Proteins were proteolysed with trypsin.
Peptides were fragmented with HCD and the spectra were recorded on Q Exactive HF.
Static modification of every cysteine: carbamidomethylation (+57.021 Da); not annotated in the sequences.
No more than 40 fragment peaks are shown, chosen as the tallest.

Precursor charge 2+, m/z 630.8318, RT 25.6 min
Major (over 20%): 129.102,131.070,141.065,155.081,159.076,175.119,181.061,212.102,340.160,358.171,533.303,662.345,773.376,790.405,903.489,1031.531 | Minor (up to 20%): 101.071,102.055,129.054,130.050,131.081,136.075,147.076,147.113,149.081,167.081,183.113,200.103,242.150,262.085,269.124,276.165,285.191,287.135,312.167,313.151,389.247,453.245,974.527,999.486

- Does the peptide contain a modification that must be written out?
  None.

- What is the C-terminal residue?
  R, that is, arginine.

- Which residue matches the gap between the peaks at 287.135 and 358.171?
  With a residue mass of 71.037, alanine (A) matches the gap of 71.036.

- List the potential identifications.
  #1 GTAGAIQEGSITR, probability 0.99

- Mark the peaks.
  {"y1 +R": 175.119, "y2 +T": 276.165, "y3 +I": 389.247, "y5 +GS": 533.303, "y6 +E": 662.345, "y7 +Q": 790.405, "y8 +I": 903.489, "y9 +A": 974.527, "b2 +GT": 159.076, "b4 +AG": 287.135, "b5 +A": 358.171, "y7-17": 773.376, "b2-18": 141.065, "b3-18": 212.102, "b4-18": 269.124, "b5-18": 340.160, "b6-18": 453.245, "a2": 131.081, "AGA internal": 200.103, "IQ internal": 242.150, "Q immonium": 101.071, "E immonium": 102.055}

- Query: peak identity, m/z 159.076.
  The peak at m/z 159.076 comes from b2, that is, the first 2 residues (GT), charge 1+.